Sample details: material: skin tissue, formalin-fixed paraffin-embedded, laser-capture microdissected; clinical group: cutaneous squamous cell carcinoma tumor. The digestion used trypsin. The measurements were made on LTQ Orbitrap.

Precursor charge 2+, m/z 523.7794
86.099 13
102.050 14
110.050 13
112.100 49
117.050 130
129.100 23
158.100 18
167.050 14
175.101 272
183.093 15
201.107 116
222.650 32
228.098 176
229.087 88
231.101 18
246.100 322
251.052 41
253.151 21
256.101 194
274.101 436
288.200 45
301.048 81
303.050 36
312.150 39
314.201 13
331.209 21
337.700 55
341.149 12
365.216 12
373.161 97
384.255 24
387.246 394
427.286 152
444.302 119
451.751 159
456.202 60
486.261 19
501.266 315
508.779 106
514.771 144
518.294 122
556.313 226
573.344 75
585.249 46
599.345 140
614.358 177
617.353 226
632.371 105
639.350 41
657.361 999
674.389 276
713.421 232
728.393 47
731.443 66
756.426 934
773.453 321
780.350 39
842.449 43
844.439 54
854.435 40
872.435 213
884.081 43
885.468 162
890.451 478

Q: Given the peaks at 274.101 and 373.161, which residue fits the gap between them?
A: With a residue mass of 99.068, valine (V) matches the gap of 99.060.

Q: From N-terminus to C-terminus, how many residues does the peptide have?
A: Peptide length = 8 residues.

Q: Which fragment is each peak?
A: 86.099 Imm-L/I, 246.100 a2, 274.101 b2, 331.209 y2, 337.700 y5^2, 373.161 b3, 427.286 y3-NH3, 444.302 y3, 451.751 y7^2, 456.202 b4-H2O, 514.771 precursor-H2O^2, 556.313 y4-NH3, 573.344 y4, 585.249 b5-H2O, 657.361 y5-NH3, 674.389 y5, 756.426 y6-NH3, 773.453 y6, 844.439 a7, 854.435 b7-H2O, 872.435 b7, 885.468 y7-NH3

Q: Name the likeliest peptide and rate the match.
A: [+57.0215]-SEVTELRR, probability 0.85; else another sequence or form, probability 0.15

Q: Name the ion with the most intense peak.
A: Peak m/z 657.361 -> y5-NH3: the last 5 residues (TELRR), charge 1+ after loss of ammonia.

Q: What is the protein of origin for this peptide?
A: Keratin, type I cytoskeletal 16 (KRT16, P08779), residues 331 to 338.

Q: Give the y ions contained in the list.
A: y2, y3, y4, y5, y6 and y7.